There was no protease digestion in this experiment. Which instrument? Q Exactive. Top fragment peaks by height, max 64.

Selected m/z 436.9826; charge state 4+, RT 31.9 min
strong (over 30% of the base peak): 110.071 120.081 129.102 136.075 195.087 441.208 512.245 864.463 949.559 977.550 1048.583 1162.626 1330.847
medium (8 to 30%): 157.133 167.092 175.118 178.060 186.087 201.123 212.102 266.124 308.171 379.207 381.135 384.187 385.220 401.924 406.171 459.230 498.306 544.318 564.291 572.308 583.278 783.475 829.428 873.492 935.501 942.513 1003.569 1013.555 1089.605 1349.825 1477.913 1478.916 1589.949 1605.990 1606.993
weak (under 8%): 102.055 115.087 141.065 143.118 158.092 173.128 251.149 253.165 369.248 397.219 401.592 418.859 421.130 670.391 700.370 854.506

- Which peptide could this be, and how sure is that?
  GHGKKVADALANAAGHLD (0.99)

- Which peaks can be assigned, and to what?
  b10 at 977.550, b2 at 195.087, b9 at 864.463, b11 at 1048.583, y4 at 441.208, Imm-H at 110.071, y5 at 512.245, a10 at 949.559, b12 at 1162.626, internal AGH at 266.124, internal GHL at 308.171, a2 at 167.092, y6 at 583.278, internal AGHL at 379.207, y4-H2O++ at 212.102, y3 at 384.187, internal AN at 186.087, internal HL at 251.149, internal AN-CO at 158.092, b8++ at 397.219

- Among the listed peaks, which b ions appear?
  b2, b8, b9, b10, b11 and b12.

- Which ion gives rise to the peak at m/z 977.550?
  The peak at m/z 977.550 comes from b10, that is, the first 10 residues (GHGKKVADAL), charge 1+.